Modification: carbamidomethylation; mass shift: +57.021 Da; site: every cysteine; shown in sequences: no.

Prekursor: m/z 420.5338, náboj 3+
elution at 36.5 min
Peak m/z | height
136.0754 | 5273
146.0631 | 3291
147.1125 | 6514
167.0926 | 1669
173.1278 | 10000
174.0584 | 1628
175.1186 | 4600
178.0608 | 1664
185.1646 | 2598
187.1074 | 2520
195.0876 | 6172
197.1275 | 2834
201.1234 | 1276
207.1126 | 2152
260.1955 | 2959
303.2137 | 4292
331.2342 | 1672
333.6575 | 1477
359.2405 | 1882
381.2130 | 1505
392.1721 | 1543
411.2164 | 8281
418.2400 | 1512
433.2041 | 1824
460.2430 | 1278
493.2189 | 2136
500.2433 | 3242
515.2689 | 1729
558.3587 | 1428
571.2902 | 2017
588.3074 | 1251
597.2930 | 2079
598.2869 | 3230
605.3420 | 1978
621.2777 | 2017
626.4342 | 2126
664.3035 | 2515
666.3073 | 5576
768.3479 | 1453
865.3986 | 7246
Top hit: SLGHPFGATGCR, almost certain, 99%
PTMs: only the fixed ones
Formula: C53H82N18O16S
Precursor mass error: -6.4 ppm
Explained intensity: 27%
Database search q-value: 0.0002
Peptide ends: one end was not made by the enzyme
Order taken from the database: S1-L2, G3-H4, G7-A8, G10-C11
Fragment annotation:
173.13,a2+
175.12,y1+
201.12,b2+
392.17,y3+
433.20,y8++
493.22,y4+
621.28,y6+
768.35,y7+
865.40,y8+

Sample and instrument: The sample was sourced from Cricetulus griseus. Enzyme: trypsin. The instrument in this experiment was Orbitrap Eclipse; ions were fragmented by HCD.